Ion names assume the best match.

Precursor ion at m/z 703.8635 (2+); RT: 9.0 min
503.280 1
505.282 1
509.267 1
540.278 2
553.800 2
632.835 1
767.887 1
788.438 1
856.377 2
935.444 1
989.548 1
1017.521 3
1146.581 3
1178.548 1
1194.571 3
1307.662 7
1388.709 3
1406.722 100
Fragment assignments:
m/z 503.28: y4
m/z 788.44: y6 +RE
m/z 540.28: y9++ +SGF
m/z 1194.57: y10 +D
m/z 1307.66: y11 +L
m/z 1017.52: b9
m/z 509.27: b9++
m/z 1146.58: b10 +E
m/z 1406.72: parent
Suggested sequence: VLDSGFREIENK
Confidence: 99%
Lower-ranked matches: none
Calculated monoisotopic mass: 1405.7201 Da
Matched intensity: 90%
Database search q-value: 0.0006
From protein: Polymeric immunoglobulin receptor (PIGR, P01833)

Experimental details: The sample comes from Homo sapiens. Proteolysis: trypsin. Fragmentation: CID; instrument: timsTOF Pro.